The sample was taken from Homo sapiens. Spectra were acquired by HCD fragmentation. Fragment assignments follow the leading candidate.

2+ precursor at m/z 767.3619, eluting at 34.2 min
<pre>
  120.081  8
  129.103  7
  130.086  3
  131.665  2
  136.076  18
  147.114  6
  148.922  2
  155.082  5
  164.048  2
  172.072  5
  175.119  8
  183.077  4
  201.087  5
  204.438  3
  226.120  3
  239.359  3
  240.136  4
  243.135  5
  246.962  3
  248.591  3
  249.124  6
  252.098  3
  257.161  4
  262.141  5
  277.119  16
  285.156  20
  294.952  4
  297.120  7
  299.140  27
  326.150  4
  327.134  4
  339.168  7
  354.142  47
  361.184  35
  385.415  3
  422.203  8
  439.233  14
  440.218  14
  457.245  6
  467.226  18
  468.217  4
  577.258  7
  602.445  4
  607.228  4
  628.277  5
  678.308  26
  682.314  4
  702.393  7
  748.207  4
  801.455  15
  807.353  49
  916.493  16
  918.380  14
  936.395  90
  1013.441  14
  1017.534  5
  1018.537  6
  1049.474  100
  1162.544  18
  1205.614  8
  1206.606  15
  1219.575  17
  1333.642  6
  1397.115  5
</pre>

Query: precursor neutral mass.
With 1.00728 as the proton mass, (m/z − 1.00728) × 2 = 1532.709 Da.

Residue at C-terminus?
R, that is, arginine.

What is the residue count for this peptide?
A total of 14 residues.

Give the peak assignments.
int. NG = 172.072, y1 = 175.119, b2-H2O = 183.077, b2 = 201.087, int. LE = 243.135, int. NGL = 285.156, b3-H2O = 297.120, b4-H2O = 354.142, y3 = 361.184, b5-H2O = 467.226, b5-NH3 = 468.217, y5 = 577.258, y6 = 678.308, y7 = 807.353, y8-H2O = 918.380, y8 = 936.395, y9 = 1049.474, y10 = 1162.544, y11 = 1219.575, y12 = 1333.642

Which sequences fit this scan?
EANGLLEETTDGER, probability 0.99